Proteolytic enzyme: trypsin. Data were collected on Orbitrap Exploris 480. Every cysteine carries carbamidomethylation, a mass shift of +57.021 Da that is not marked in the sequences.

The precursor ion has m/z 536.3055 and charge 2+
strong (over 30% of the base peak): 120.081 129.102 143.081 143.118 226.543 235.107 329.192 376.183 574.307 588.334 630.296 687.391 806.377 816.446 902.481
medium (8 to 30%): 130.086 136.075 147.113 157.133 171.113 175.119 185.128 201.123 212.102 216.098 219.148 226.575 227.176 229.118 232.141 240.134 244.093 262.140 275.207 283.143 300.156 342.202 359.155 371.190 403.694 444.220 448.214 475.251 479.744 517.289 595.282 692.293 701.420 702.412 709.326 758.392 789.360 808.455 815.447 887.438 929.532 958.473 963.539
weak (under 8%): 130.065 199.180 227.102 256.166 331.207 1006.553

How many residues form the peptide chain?
It contains 10 residues.

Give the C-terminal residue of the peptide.
K, lysine.

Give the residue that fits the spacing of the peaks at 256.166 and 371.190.
It works out to 115.024, which fits aspartate (D) (residue mass 115.027).

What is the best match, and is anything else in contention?
AAIDILVNDK (99%)

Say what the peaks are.
129.102 [y1-18], 130.086 [y1-17], 143.081 [b2], 147.113 [y1], 256.166 [b3], 262.140 [y2], 300.156 [int. AID], 342.202 [int. IDI], 359.155 [y3-17], 371.190 [b4], 376.183 [y3], 475.251 [y4], 588.334 [y5], 701.420 [y6], 816.446 [y7], 929.532 [y8]
Apparently also in the isolation window: MKLIESVPNFSEGR, charge 3, m/z 536.28; its peaks: 175.119 [y1], 232.141 [y2], 448.214 [y4], 595.282 [y5], 709.326 [y6], 806.377 [y7]